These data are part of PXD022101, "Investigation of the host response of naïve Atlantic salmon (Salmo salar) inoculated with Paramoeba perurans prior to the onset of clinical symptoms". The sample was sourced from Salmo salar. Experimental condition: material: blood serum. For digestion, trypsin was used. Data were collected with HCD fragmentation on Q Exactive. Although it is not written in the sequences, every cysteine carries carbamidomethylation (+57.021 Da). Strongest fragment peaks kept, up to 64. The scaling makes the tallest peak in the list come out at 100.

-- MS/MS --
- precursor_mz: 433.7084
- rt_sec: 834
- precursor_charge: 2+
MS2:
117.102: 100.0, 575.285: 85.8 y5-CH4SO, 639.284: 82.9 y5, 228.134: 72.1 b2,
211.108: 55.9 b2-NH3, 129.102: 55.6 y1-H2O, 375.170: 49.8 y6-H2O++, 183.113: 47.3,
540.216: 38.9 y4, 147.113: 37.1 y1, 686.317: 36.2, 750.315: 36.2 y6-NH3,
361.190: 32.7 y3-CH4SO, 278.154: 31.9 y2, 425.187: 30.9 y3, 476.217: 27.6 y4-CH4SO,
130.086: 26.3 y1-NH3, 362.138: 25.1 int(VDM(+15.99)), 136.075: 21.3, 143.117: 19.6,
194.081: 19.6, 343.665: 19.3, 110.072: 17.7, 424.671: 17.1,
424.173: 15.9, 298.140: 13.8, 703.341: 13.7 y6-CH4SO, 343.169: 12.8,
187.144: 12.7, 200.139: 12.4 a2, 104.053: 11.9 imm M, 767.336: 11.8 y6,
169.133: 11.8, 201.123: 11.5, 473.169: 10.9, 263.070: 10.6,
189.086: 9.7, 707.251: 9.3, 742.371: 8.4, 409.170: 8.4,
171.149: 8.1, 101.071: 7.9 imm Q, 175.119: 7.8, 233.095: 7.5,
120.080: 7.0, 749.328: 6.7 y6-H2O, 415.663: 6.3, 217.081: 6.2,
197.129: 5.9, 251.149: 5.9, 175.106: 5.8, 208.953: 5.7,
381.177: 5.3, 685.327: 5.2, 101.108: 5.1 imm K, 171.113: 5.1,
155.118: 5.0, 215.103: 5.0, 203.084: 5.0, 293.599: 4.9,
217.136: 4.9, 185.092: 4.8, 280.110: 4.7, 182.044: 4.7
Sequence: VQVDM(+15.99)MK - probable, 95%
Mods: oxidation on M5 | Chemical formula: C35H63N9O12S2 | Theoretical neutral mass: 865.4038 Da | From protein: Alpha-1-antitrypsin homolog (LOC106608112, A0A1S3SAE4) | Species: Salmo salar | Observed mass: 865.402 Da | Order not shown by the fragments: none